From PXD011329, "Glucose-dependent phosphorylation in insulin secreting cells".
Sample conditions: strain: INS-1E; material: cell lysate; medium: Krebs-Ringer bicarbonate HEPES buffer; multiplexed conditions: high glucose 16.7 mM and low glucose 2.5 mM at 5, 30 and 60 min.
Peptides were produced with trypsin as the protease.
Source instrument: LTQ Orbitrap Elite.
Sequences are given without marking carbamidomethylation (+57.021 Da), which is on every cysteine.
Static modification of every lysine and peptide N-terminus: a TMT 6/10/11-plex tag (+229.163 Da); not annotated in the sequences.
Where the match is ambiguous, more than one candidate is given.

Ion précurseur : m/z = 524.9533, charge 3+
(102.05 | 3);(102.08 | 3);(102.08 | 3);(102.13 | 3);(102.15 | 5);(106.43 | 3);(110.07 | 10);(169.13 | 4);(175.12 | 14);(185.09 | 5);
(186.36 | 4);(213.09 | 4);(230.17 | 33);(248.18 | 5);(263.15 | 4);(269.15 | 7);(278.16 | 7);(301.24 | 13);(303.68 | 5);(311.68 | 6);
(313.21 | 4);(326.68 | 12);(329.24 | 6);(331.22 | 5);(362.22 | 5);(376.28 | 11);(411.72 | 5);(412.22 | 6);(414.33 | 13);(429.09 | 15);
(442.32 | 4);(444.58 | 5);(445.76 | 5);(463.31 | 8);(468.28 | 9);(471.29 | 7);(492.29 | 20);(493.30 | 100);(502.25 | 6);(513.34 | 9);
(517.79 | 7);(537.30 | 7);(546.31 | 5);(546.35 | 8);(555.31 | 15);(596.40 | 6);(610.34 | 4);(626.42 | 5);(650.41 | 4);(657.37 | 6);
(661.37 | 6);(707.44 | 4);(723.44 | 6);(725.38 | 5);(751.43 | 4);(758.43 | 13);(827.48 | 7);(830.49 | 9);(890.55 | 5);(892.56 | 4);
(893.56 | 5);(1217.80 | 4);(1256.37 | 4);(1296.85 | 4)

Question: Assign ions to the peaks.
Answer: 110.07: immonium H, 230.17: cleaved tag, 269.15: b3-H2O 2+, 278.16: b3 2+, 326.68: b4 2+, 331.22: b1, 376.28: y1, 411.72: y5 2+, 463.31: y2, 468.28: b2, 537.30: b3-H2O, 546.35: y3-CH4SO, 555.31: b3, 610.34: y3, 661.37: y4-CH4SO, 723.44: a5, 725.38: y4, 751.43: b5, 758.43: y5-CH4SO

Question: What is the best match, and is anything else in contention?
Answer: THSPVPDM(ox)SK
Estimated confidence: 99%

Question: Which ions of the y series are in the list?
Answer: y1, y2, y3, y4 and y5.

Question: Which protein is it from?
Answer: Zinc finger CCHC domain-containing protein 8 (Zcchc8, D3ZUL8), residues 644 to 653 (shared; other genes: 1).

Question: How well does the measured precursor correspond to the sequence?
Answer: Theoretical m/z 524.9534; mass error -0.2 ppm.